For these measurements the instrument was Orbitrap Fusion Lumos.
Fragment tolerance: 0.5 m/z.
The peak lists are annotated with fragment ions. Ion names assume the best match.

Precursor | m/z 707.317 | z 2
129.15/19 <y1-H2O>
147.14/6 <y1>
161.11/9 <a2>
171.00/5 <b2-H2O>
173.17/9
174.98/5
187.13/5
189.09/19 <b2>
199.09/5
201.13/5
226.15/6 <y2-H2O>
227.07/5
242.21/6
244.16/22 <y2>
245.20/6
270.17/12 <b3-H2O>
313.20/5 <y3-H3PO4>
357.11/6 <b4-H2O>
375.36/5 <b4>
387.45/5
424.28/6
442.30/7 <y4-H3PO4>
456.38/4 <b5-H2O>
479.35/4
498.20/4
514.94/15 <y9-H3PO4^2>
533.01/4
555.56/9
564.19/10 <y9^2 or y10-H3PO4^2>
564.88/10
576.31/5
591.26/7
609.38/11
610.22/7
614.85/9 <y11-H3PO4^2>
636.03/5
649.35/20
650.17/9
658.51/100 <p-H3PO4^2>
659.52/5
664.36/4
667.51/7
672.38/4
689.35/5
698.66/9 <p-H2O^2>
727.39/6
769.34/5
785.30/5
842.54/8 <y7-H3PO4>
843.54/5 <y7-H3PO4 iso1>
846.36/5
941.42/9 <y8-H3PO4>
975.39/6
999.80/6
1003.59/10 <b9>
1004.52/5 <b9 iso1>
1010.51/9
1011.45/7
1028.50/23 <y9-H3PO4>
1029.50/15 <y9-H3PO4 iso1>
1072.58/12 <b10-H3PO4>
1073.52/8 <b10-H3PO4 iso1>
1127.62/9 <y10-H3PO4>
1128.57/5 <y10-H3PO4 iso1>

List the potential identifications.
1. STVSVDREES(+79.97)PK (confident, 98%)

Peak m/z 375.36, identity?
m/z 375.36 is labelled b4, which refers to the first 4 residues (STVS), charge 1+.

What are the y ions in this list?
y1 and y2.

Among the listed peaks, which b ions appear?
b2, b4 and b9.